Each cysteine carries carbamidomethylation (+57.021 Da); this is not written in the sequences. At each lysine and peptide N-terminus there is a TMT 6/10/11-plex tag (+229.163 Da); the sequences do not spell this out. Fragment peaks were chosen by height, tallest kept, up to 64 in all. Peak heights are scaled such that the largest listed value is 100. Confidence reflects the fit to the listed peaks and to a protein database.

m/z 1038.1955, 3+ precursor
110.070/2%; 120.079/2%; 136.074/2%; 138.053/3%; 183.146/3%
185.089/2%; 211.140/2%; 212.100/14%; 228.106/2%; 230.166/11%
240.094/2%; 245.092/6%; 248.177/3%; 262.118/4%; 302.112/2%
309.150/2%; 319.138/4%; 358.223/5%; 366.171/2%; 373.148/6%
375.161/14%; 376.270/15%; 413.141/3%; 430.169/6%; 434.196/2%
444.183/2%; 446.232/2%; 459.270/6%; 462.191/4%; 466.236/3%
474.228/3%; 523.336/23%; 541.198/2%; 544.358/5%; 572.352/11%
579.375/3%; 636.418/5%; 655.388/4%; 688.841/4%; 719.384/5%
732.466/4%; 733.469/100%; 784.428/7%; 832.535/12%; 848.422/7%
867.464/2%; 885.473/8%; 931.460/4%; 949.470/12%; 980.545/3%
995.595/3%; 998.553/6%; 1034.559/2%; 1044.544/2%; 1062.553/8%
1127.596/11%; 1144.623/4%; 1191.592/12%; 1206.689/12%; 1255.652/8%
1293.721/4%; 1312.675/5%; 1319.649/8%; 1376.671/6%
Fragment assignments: 733.469 y4, 523.336 y2, 376.270 y1, 375.161 int. PNY, 212.100 int. PN, 832.535 y5, 949.470 b6, 1191.592 b8, 1206.689 y8, 230.166 intact tag, 572.352 b3, 1127.596 b8-CH4SO, 1062.553 b7, 885.473 b6-CH4SO, 1255.652 b9-CH4SO, 1319.649 b9, 848.422 b5, 784.428 b5-CH4SO, 373.148 int. PM(+15.99)Q, 998.553 b7-CH4SO, 1376.671 b10, 459.270 b2, 245.092 int. PM(+15.99), 430.169 int. QGPM(+15.99), 358.223 b1, 544.358 a3, 1312.675 b10-CH4SO, 636.418 y3, 719.384 b4, 1293.721 y9, 931.460 b6-H2O, 655.388 b4-CH4SO, 462.191 int. SPNY, 183.146 int. PI-CO, 995.595 y6, 474.228 int. PNYV, 120.079 imm F, 211.140 int. PI, 1044.544 b7-H2O, 185.089 int. SP, 1034.559 a7, 444.183 int. PM(+15.99)QA, 136.074 imm Y, 302.112 int. GPM(+15.99)
Top candidate: QTIM(+15.99)ETLEQGPM(+15.99)QASPNYVPIFK, 0.99
Precursor error: -12.2 ppm | Explained intensity: 88% | Backbone bonds with an ion: 18 of 22 | Source protein: Exocyst complex component 3 (Exoc3, Q6KAR6) | Residues: 719-741

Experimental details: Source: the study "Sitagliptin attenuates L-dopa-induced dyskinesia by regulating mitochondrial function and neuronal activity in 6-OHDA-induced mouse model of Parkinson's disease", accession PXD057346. The specimen is from Mus musculus. The proteins underwent trypsin digestion. Fragmentation was carried out by HCD, with Orbitrap Exploris 240 as the instrument.